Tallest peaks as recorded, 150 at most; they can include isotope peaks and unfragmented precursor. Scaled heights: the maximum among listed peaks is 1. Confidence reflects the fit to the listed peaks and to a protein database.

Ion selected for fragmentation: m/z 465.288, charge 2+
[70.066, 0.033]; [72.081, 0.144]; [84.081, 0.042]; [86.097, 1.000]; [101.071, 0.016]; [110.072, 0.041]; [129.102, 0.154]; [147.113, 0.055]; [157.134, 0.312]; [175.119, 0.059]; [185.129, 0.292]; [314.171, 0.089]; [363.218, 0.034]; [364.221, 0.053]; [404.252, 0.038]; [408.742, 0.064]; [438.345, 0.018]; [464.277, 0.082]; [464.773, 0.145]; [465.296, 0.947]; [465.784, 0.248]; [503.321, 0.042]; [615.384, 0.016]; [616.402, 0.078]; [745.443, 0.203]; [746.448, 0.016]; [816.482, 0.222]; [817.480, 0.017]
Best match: IAELVKEK, 99%
Modified residues: none
Explained intensity: 63%
Protein match: DNA gyrase subunit A (gyrA, Q88M08)
Organism: Pseudomonas putida
Residues the ladder does not order: K6-E7
Interpreted peaks: 86.097 is Imm-L/I, 157.134 is a2, 185.129 is b2, 816.482 is y7, 745.443 is y6, 129.102 is y1-H2O, 72.081 is Imm-V, 314.171 is b3, 616.402 is y5, 408.742 is y7(2+), 147.113 is y1, 364.221 is y6-H2O(2+), 503.321 is y4, 84.081 is Imm-K-NH3, 404.252 is y3, 817.480 is y7 iso1, 746.448 is y6 iso1

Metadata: Species sampled: Pseudomonas putida KT2440. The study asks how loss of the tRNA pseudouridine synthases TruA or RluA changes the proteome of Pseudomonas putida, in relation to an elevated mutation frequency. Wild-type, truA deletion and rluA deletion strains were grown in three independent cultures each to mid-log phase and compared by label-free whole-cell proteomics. Conditions of this sample: strain: PaW85 (KT2440 isogenic); material: whole cells; genotype: wild type; medium: M9 glucose + casamino acids; time: mid-log phase. Protease: trypsin. Instrument used: LTQ Orbitrap XL.